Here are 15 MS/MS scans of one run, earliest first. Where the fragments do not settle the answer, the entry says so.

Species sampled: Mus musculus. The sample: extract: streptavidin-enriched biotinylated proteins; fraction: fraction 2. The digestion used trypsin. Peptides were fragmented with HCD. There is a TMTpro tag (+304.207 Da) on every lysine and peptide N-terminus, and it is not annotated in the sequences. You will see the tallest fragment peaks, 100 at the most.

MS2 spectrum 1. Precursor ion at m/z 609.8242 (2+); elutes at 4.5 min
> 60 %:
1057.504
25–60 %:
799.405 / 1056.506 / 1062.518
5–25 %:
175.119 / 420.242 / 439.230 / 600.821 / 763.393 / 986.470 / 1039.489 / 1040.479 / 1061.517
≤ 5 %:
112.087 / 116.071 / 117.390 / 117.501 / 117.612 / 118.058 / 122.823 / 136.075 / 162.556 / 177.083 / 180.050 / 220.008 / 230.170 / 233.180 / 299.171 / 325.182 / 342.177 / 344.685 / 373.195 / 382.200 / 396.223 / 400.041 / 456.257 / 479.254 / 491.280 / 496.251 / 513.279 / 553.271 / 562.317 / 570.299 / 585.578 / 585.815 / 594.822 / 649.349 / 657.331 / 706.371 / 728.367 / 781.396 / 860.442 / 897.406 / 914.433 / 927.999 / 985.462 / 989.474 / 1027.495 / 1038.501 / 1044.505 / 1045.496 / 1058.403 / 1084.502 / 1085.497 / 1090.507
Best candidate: DAASGGPPSR, 99%
PTMs: only the fixed ones
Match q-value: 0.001
Organism: Mus musculus
Fragment ions:
imm. R-NH3	112.087
y1	175.119
y3-NH3	342.177
b1	420.242
y4-NH3	439.230
y4	456.257
b2	491.280
y5-NH3	496.251
y5	513.279
y6-NH3	553.271
b3	562.317
y6	570.299
parent-H2O^2+	600.821
b4	649.349
y7	657.331
b5	706.371
y8	728.367
b6	763.393
y9-H2O	781.396
y9	799.405
b7	860.442

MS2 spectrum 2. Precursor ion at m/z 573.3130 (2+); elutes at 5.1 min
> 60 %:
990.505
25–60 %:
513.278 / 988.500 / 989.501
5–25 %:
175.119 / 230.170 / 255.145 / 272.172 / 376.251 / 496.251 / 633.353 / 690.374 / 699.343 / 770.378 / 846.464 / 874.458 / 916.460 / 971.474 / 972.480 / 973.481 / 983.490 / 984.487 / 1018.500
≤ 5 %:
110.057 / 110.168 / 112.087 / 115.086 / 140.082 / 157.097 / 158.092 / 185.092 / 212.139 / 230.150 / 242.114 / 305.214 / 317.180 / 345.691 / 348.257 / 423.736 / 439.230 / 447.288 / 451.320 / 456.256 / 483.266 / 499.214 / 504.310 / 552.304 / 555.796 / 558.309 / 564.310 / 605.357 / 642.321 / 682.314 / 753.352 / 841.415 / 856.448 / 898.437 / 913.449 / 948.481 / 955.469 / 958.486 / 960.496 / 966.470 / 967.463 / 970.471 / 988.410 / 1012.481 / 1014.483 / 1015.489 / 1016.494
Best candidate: AAGEGPSPR, 99%
PTMs: only the fixed ones
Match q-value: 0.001
Organism: Mus musculus
Fragment ions:
imm. R-NH3	112.087
y1-NH3	158.092
y1	175.119
internal GPS	242.114
y2-NH3	255.145
y2	272.172
intact tag	305.214
a1	348.257
b1	376.251
y4-NH3	439.230
b2	447.288
y4	456.256
y5-NH3	496.251
b3	504.310
y5	513.278
parent-H2O^2+	564.310
a4	605.357
b4	633.353
y6	642.321
y7-NH3	682.314
b5	690.374
y7	699.343
y8-NH3	753.352
y8	770.378
a7	846.464
b7-H2O	856.448
b7	874.458

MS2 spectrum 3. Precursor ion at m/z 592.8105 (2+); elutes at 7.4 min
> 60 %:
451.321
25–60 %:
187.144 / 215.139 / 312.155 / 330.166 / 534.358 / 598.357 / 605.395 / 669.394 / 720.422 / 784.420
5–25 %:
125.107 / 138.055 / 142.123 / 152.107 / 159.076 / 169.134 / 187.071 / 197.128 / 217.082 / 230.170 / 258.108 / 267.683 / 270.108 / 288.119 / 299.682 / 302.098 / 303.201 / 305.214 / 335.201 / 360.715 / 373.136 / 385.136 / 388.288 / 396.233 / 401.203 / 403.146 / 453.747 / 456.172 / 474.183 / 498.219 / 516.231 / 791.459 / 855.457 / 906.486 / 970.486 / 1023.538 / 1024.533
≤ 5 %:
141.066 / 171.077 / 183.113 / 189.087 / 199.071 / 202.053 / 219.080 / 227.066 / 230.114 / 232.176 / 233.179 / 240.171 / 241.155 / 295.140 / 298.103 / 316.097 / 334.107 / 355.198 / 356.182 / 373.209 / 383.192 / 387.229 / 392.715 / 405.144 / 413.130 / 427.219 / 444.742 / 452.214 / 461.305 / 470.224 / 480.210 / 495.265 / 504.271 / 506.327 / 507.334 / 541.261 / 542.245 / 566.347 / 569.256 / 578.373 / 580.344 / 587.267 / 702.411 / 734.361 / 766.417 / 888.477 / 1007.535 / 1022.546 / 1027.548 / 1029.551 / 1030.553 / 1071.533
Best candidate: no peptide assigned

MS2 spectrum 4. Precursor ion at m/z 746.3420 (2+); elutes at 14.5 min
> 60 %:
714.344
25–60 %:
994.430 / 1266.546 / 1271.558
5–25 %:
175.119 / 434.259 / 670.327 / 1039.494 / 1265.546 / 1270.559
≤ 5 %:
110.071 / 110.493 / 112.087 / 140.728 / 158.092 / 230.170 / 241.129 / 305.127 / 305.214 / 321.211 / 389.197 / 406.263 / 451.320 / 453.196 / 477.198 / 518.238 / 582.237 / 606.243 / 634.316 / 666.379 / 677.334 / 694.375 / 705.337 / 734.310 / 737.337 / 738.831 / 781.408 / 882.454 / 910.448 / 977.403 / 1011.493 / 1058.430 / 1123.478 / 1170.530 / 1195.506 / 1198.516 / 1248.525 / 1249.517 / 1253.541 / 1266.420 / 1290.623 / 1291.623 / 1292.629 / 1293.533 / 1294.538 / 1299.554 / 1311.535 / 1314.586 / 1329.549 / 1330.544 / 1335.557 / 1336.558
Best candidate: EPYSEEMM(ox)R, 98%
PTMs: oxidation on M8
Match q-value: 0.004
Organism: Mus musculus
Fragment ions:
imm. R-NH3	112.087
y1-NH3	158.092
y1	175.119
y2-NH3	305.127
intact tag	305.214
y3-CH4SO	389.197
a1	406.263
b1	434.259
y3	453.196
y4-CH4SO	518.238
y4	582.237
a3	666.379
b3	694.375
parent-CH4SO^2+	714.344
y6-CH4SO	734.310
parent-H2O^2+	737.337
b4	781.408
a5	882.454
b5	910.448
y8-CH4SO	994.430
a6	1011.493
b6	1039.494
y8	1058.430
b7	1170.530
b8-H2O	1299.554

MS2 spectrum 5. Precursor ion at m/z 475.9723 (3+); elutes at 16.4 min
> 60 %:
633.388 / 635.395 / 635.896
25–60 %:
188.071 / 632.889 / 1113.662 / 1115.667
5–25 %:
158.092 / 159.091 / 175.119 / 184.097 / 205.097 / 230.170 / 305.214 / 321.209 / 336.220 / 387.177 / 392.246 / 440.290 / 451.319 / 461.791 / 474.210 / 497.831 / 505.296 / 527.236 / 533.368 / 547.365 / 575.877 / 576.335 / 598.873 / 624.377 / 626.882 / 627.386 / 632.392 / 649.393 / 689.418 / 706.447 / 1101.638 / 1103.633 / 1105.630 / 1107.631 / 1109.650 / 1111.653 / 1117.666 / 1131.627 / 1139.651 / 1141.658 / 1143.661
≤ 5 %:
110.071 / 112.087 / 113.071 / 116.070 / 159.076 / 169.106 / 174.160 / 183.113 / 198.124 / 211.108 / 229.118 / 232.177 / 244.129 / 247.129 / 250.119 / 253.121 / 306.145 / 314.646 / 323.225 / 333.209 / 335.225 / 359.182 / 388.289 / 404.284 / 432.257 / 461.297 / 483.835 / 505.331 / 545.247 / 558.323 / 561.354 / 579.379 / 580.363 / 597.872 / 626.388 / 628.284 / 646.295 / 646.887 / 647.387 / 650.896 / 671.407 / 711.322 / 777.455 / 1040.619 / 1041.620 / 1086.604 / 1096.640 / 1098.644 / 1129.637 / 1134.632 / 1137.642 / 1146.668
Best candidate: SLGKVGTR, 90%
PTMs: only the fixed ones
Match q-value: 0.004
Organism: Bos taurus
Fragment ions:
imm. R-NH3	112.087
y1-NH3	158.092
y1	175.119
intact tag	305.214
b1	392.246
y4	432.257
y6^2+	461.297
b4^2+	497.831
b2	505.331
b5^2+	547.365
b6^2+	575.877

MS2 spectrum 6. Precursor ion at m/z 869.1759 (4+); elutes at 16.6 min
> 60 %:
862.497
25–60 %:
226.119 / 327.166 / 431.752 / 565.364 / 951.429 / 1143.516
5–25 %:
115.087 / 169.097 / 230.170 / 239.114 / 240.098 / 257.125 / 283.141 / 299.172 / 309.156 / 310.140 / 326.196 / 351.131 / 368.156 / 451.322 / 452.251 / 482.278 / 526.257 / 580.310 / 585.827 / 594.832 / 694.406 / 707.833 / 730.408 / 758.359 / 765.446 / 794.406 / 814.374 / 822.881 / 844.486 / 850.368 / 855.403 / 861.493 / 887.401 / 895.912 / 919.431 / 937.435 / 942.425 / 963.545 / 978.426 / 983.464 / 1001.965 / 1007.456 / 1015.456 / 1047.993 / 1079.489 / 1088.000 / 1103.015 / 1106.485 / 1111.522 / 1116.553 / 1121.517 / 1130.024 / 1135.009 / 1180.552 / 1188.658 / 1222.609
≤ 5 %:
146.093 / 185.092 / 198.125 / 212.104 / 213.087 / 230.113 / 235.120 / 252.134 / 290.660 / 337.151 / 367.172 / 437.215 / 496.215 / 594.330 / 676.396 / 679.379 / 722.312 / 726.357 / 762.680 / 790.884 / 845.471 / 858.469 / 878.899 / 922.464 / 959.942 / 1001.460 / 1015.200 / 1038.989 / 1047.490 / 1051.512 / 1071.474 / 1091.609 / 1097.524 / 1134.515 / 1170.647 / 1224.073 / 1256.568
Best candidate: M(ox)QVDQEEPHTEEQQQQPQTPAENK, 99%
PTMs: oxidation on M1
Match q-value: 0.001
Organism: Mus musculus
Fragment ions:
internal PA	169.097
internal QP-CO	198.125
internal QT-H2O	212.104
internal QP	226.119
internal QT	230.113
internal PH	235.120
internal HT	239.114
internal QQ	257.125
internal PQT-H2O	309.156
internal PQT	327.166
internal HTE	368.156
y5^2+	431.752
y1	451.322
b1	452.251
y6^2+	482.278
y2	565.364
b2	580.310
y8-H2O^2+	585.827
y8^2+	594.832
y3-H2O	676.396
b3	679.379
y3	694.406
b9^2+	707.833
internal PHTEEQ	722.312
b4-CH4SO	730.408
b10^2+	758.359
y4	765.446
b4	794.406
b11-NH3^2+	814.374
b11^2+	822.881
y5-H2O	844.486
y5-NH3	845.471
b5-CH4SO	858.469
y5	862.497
b12^2+	887.401
b5	922.464
b13-H2O^2+	942.425
b13^2+	951.429
y6	963.545
b14^2+	1015.456
b6	1051.512
b15^2+	1079.489
y7	1091.609
b7-CH4SO	1116.553
b16-H2O^2+	1134.515
b16-NH3^2+	1135.009
b16^2+	1143.516
y8-H2O	1170.647
b7	1180.552
y8	1188.658

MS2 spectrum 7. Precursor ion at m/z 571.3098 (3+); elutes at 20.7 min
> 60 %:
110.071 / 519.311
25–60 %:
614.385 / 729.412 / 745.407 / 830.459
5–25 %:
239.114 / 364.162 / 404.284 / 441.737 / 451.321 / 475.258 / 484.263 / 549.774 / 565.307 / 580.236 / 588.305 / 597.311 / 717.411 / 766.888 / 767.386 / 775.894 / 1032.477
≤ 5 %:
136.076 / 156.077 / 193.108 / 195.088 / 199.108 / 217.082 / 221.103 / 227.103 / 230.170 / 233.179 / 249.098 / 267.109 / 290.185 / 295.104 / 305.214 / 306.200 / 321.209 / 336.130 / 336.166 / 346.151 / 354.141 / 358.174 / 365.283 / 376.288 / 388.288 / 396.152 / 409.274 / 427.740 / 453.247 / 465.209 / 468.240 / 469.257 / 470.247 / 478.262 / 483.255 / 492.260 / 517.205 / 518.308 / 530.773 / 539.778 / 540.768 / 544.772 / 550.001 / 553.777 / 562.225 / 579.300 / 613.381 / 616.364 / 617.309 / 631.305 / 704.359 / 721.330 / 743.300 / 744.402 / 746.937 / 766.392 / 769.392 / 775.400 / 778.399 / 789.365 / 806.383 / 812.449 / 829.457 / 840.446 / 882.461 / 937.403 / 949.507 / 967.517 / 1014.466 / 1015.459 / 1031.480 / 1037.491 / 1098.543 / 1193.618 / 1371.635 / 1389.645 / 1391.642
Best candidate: VDPEHTDYK, 99%
PTMs: only the fixed ones
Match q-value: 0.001
Organism: Mus musculus
Fragment ions:
imm. H	110.071
imm. Y	136.076
internal PE-CO	199.108
internal TD	217.082
internal HT-H2O	221.103
internal PE	227.103
internal HT	239.114
internal EH-H2O	249.098
internal EH	267.109
intact tag	305.214
internal HTD-H2O	336.130
internal PEH-H2O	346.151
internal HTD	354.141
internal PEH	364.162
a1	376.288
b1	404.284
b5^2+	441.737
y1	451.321
internal PEHT	465.209
y5-H2O^2+	475.258
b6-H2O^2+	483.255
y5^2+	484.263
b6^2+	492.260
internal HTDY	517.205
b2	519.311
y6-H2O^2+	539.778
b7-H2O^2+	540.768
b7^2+	549.774
parent-H2O^3+	565.307
internal PEHTD	580.236
y7-H2O^2+	588.305
y7^2+	597.311
y2	614.385
b3	616.364
b8^2+	631.305
a4	717.411
y3	729.412
internal PEHTDY	743.300
b4	745.407
y4-H2O	812.449
y4	830.459
b5	882.461
y5-H2O	949.507
y5	967.517
b7	1098.543
y7	1193.618

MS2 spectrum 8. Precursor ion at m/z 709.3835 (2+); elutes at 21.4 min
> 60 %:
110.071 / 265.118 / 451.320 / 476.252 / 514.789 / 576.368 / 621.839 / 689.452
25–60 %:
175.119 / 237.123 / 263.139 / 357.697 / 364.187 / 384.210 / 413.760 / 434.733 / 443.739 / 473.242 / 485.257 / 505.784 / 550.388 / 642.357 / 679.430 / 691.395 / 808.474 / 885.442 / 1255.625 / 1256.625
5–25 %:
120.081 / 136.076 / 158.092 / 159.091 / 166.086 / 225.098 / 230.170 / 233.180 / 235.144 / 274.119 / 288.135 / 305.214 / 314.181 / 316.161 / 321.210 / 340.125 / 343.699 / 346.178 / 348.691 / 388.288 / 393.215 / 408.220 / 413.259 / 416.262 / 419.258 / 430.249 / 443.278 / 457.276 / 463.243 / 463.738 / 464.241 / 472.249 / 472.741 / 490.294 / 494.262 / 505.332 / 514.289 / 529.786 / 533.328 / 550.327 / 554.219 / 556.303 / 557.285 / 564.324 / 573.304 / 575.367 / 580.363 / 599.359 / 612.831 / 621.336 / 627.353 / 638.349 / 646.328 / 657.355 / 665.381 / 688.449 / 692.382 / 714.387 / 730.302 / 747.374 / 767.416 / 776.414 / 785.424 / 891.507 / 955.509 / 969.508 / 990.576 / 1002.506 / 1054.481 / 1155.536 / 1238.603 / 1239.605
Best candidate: no peptide assigned

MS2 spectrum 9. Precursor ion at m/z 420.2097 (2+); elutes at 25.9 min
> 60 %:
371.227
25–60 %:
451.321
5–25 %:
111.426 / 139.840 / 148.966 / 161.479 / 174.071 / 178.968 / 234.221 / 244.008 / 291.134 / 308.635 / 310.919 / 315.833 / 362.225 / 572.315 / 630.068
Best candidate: no confident match

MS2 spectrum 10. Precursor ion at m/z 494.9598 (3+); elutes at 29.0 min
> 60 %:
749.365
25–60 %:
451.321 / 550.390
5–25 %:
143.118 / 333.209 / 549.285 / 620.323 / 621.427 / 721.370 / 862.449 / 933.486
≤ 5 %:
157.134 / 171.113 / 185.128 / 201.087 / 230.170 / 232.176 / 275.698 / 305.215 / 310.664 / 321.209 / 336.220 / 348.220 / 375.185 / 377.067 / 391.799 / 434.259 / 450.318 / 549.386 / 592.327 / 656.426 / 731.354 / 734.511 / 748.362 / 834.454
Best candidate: EDAELAVK, 99%
PTMs: only the fixed ones
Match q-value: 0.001
Organism: Mus musculus
Fragment ions:
internal AV-CO	143.118
internal LA-CO	157.134
internal AV	171.113
internal LA	185.128
internal AE	201.087
y2^2+	275.698
intact tag	305.215
b1	434.259
y1	451.321
b2	549.285
y2	550.390
a3	592.327
b3	620.323
y3	621.427
a4	721.370
b4-H2O	731.354
y4	734.511
b4	749.365
a5	834.454
b5	862.449
b6	933.486

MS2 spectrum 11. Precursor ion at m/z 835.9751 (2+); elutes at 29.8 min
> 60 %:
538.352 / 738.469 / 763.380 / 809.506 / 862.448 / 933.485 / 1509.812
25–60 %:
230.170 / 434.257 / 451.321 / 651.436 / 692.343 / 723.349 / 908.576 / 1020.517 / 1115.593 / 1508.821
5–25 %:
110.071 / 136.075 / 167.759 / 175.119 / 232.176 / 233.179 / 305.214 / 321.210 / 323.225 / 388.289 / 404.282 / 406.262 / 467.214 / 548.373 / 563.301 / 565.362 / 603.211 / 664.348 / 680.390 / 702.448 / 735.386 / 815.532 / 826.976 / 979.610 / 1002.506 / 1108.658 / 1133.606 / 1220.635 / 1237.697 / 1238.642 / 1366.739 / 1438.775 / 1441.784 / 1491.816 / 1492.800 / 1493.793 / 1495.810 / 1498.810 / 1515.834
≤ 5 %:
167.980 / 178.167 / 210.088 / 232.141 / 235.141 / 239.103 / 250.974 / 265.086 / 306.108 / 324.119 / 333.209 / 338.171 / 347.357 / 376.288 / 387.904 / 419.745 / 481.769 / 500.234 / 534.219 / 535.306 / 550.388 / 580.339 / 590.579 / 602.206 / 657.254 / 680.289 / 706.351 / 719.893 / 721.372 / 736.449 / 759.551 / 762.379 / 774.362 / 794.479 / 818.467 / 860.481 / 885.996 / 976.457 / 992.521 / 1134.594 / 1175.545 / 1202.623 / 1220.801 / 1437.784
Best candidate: EEEAVASISK, 99%
PTMs: only the fixed ones
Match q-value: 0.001
Organism: Mus musculus
Fragment ions:
intact tag	305.214
a1	406.262
b1	434.257
y1	451.321
a2	535.306
y2	538.352
b2	563.301
y3	651.436
a3	664.348
b3	692.343
a4	735.386
y4	738.469
b4	763.380
y5	809.506
parent-H2O^2+	826.976
b5	862.448
y6	908.576
b6	933.485
y7	979.610
a7	992.521
b7-H2O	1002.506
b7	1020.517
y8	1108.658
b8-H2O	1115.593
b8	1133.606
b9-H2O	1202.623
b9	1220.635
y9	1237.697

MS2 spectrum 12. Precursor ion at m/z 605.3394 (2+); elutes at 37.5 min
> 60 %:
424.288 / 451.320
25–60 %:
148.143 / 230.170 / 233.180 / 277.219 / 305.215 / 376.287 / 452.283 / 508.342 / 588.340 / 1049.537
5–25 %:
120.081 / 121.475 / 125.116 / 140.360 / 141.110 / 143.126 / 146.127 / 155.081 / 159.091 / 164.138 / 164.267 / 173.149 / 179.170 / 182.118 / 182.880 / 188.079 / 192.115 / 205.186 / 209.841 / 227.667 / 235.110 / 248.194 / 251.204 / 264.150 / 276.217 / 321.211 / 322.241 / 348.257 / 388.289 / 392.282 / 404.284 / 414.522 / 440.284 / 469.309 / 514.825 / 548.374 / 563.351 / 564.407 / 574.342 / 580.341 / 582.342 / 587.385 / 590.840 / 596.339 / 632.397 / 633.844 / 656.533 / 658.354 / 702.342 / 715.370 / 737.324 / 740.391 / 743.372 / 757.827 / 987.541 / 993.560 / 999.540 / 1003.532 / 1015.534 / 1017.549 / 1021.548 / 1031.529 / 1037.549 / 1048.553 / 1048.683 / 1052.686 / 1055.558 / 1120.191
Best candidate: not identified

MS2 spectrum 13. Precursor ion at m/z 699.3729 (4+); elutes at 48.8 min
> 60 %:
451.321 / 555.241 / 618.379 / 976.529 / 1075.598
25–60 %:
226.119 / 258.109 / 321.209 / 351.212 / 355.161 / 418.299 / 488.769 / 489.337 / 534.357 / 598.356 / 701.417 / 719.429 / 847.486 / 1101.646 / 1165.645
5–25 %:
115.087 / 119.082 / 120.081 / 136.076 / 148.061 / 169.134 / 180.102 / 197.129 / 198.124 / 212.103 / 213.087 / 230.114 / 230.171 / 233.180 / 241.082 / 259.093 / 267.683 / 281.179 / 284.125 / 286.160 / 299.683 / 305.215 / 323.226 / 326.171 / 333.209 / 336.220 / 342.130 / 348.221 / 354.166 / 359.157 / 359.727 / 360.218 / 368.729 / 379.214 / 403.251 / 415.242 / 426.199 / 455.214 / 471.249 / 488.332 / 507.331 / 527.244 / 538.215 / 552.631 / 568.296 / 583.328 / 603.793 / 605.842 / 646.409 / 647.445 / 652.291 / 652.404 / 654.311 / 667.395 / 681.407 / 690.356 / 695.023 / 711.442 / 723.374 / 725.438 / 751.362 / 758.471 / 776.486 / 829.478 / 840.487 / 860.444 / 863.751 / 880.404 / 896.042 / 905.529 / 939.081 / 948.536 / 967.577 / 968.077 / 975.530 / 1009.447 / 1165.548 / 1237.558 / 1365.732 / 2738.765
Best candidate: LAETQEVPQEAEPVEELM(ox)K, 99%
PTMs: oxidation on M18
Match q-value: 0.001
Organism: Mus musculus
Fragment ions:
y2-CH4SO^2+	267.683
y2^2+	299.683
intact tag	305.215
internal EVP	326.171
internal PQE	355.161
internal ETQ	359.157
b1	418.299
internal PQEA	426.199
y1	451.321
internal EPVE	455.214
internal VEEL	471.249
b2	489.337
y2-CH4SO	534.357
internal PQEAE	555.241
internal PVEEL	568.296
y7^2+	583.328
y2	598.356
b3	618.379
y3-CH4SO	647.445
internal PQEAEP	652.291
b4-H2O	701.417
y3	711.442
b4	719.429
y4-CH4SO	776.486
b5-H2O	829.478
y4	840.487
b5	847.486
y12^2+	860.444
y5-CH4SO	905.529
a6	948.536
b6	976.529
b7	1075.598
y7-CH4SO	1101.646
y7	1165.645
y9	1365.732

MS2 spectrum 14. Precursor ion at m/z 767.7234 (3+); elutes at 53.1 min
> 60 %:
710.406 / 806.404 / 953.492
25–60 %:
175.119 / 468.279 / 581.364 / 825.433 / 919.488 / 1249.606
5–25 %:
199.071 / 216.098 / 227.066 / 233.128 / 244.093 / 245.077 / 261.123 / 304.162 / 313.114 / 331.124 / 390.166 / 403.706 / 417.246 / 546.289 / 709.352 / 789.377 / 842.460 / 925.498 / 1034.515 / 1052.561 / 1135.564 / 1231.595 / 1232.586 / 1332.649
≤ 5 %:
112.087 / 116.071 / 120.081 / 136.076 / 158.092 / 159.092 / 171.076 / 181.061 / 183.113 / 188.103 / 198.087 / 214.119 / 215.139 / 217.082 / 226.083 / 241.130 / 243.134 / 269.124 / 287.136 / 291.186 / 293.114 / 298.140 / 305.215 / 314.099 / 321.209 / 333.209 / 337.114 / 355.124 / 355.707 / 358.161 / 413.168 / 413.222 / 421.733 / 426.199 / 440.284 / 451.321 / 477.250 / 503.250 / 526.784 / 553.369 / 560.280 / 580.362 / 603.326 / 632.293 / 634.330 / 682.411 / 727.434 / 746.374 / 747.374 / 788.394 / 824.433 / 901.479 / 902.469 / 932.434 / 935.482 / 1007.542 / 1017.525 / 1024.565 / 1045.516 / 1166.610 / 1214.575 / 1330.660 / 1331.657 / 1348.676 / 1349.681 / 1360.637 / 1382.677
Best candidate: YLEDQVNTDLPYEIER, 99%
PTMs: only the fixed ones
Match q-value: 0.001
Organism: Mus musculus
Fragment ions:
imm. R-NH3	112.087
imm. Y	136.076
y1-NH3	158.092
y1	175.119
internal NT-CO	188.103
internal NT-H2O	198.087
internal TD-H2O	199.071
internal VN	214.119
internal LE-CO	215.139
internal NT	216.098
internal TD	217.082
internal ED-H2O	227.066
internal PY-CO	233.128
internal LE	243.134
internal DQ	244.093
internal ED	245.077
internal PY	261.123
y2-NH3	287.136
internal YE	293.114
y2	304.162
intact tag	305.215
internal NTD-H2O	313.114
internal NTD	331.124
internal LED	358.161
internal PYE	390.166
y6^2+	403.706
y3	417.246
a1	440.284
b1	468.279
internal LPYE	503.250
y4	546.289
a2	553.369
b2	581.364
internal PYEIE	632.293
a3	682.411
y5	709.352
b3	710.406
y6-H2O	788.394
y6-NH3	789.377
y6	806.404
b4	825.433
y7-H2O	901.479
y7-NH3	902.469
y7	919.488
a5	925.498
b5-H2O	935.482
b5	953.492
a6	1024.565
y8	1034.515
b6	1052.561
y9	1135.564
b7	1166.610
y10-H2O	1231.595
y10-NH3	1232.586
y10	1249.606
y11-H2O	1330.660
y11-NH3	1331.657
y11	1348.676
y11 isotope	1349.681
b9	1382.677

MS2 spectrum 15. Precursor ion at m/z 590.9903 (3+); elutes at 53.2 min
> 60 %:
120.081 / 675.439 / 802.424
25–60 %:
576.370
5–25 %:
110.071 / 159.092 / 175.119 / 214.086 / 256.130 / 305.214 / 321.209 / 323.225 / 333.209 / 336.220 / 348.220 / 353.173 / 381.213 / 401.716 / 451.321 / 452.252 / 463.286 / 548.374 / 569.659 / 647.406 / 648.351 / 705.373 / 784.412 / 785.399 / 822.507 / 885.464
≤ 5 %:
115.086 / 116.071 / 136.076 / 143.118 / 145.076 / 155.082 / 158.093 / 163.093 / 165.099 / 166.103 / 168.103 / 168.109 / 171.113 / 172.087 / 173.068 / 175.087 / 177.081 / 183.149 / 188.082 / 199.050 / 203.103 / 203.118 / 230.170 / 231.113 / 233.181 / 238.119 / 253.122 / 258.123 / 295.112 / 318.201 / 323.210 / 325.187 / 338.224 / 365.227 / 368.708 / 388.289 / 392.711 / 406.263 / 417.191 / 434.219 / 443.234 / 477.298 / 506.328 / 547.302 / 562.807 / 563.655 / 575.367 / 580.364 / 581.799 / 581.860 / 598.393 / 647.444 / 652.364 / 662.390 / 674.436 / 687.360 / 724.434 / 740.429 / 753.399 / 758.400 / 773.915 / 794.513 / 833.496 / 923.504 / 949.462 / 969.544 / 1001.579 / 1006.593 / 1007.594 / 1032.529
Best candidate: TGLVFM(ox)PGTIQMR, 99%
PTMs: oxidation on M6
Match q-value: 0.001
Organism: Mus musculus
Fragment ions:
imm. F	120.081
internal GL-CO	143.118
internal PG	155.082
y1-NH3	158.093
internal GL	171.113
y1	175.119
internal PGT-H2O	238.119
internal PGT	256.130
internal FM(ox)	295.112
intact tag	305.214
y7-H2O^2+	392.711
y7^2+	401.716
b1	406.263
y3-NH3	417.191
y3	434.219
b2	463.286
y4	547.302
a3	548.374
parent-CH4SO^3+	569.659
b3	576.370
a4	647.444
y5	648.351
b4	675.439
y6-H2O	687.360
y6	705.373
y7-H2O	784.412
y7-NH3	785.399
a5	794.513
y7	802.424
b5	822.507
y8-CH4SO	885.464
y8	949.462
b6	969.544
y9-CH4SO	1032.529